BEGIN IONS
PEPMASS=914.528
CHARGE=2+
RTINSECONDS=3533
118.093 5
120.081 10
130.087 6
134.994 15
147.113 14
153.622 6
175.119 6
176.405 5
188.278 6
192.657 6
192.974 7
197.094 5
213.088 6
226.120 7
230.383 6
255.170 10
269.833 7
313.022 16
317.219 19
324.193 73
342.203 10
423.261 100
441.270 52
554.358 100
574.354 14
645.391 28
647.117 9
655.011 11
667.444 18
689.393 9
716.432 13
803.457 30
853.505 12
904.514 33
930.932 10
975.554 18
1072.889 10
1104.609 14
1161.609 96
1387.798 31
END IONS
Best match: (ac)-VISVILGEATSAASAVAVK [confident]
Molecular formula: C81H142N20O27
Explained intensity: 81%
Protein: Single-pass membrane and coiled-coil domain-containing protein 3 (SMCO3, A2RU48)
Organism: Homo sapiens
Measured neutral mass: 1827.041 Da
Fragment matches: b4-H2O 423.261; b5 554.358; y13 1161.609; b3-H2O 324.193; b4 441.270; y10 904.514; y15 1387.798; y9 803.457; y7 645.391; y3 317.219; b6 667.444; y11 975.554; y6 574.354; y1 147.113; y12 1104.609; y8 716.432; b8 853.505; b3 342.203; b2 255.170; y1-NH3 130.087

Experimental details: Organism: Homo sapiens. Proteins were subjected to digestion with trypsin. How were the ions fragmented? By HCD.